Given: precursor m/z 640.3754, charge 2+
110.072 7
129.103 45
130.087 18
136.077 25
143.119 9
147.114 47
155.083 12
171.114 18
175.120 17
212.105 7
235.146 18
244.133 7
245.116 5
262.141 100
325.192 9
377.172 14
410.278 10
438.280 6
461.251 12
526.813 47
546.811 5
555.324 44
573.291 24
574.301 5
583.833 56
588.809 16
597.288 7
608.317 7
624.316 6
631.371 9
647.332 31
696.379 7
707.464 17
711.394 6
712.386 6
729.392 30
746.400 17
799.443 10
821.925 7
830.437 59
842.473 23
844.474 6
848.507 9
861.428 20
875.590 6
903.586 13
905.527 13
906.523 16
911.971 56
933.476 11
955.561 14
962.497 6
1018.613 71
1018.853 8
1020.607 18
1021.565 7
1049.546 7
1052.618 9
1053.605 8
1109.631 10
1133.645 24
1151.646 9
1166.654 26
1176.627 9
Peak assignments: y2+ (262.141) | b10+ (1018.613) | y11++ (583.833) | y1+ (147.114) | y9++ (526.813) | y1-H2O+ (129.103) | y10++ (555.324) | y6+ (729.392) | y11+ (1166.654) | b11+ (1133.645) | y5+ (573.291) | y7+ (842.473) | y1-NH3+ (130.087) | b2+ (171.114) | b7+ (707.464) | y3+ (377.172) | y8+ (955.561) | b9+ (903.586) | int. GP (155.083) | y10+ (1109.631) | a5+ (410.278) | a2+ (143.119) | y9+ (1052.618) | b4+ (325.192) | precursor-H2O++ (631.371) | y2-H2O+ (244.133) | int. GGP (212.105) | b5+ (438.280) | y6-H2O+ (711.394) | a9+ (875.590) | y10-NH3++ (546.811) | y2-NH3+ (245.116)
Peptide candidates:
1. LGGPLLRPVDDK, 0.99
Modifications: none | Molecular formula: C57H98N16O17 | Mass error: +5.2 ppm | Explained intensity: 62% | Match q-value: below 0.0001 | Protein match: Thiosulfate reductase (C3Y92_16355, A0A4P6HN92)
Likely also present: VYSGRLEAGKDVWNATR/3 at m/z 641.34, with y1+ (175.120) | y4+ (461.251) | y5+ (647.332) | y6+ (746.400) | y7+ (861.428)

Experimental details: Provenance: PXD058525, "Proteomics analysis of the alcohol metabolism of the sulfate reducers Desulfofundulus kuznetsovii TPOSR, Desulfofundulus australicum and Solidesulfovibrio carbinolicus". Sample conditions: material: cells; genotype: wild type; treatment: electron donor: ethanol; dose: 20 mM; medium: sulfate basal medium with cobalt and vitamin B12; time: mid-exponential phase. Digestion of the proteins employed trypsin. The instrument in this experiment was Orbitrap Exploris 480; ions were fragmented by HCD.